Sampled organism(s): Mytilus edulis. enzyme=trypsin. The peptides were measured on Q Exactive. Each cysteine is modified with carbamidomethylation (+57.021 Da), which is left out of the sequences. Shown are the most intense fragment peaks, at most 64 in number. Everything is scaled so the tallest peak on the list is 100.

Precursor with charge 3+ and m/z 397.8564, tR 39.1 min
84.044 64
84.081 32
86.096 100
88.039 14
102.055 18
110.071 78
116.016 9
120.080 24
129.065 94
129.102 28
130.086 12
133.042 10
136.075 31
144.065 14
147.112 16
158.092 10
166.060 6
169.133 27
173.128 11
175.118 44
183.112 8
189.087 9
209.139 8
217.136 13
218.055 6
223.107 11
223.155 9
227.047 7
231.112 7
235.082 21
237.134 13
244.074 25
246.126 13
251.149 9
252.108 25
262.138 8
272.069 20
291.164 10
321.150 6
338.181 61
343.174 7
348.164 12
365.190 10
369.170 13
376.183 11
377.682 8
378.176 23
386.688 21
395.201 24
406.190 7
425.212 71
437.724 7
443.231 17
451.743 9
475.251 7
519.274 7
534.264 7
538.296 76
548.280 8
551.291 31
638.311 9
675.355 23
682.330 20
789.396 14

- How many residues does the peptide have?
  A total of 9 residues.

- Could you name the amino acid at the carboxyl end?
  R, that is, arginine.

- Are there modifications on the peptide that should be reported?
  No, none.

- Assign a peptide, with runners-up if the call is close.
  ECLNHLSYR, confident, 99%

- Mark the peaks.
  m/z 175.118: y1
m/z 338.181: y2
m/z 425.212: y3
m/z 538.296: y4
m/z 675.355: y5
m/z 789.396: y6
m/z 395.201: y6(2+)
m/z 451.743: y7(2+)
m/z 158.092: y1-NH3
m/z 386.688: y6-NH3(2+)
m/z 443.231: y7-NH3(2+)
m/z 272.069: b2-H2O
m/z 102.055: a1
m/z 223.155: HL-CO internal
m/z 251.149: HL internal
m/z 252.108: NH internal
m/z 365.190: LNH internal
m/z 84.044: imm E-H2O
m/z 86.096: imm L/I
m/z 110.071: imm H
m/z 133.042: imm C(cam)
m/z 136.075: imm Y

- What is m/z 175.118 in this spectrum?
  m/z 175.118 represents y1, namely the last residue (R), charge 1+.

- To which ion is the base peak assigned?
  For m/z 86.096, the assignment is imm L/I: the immonium ion of leucine or isoleucine.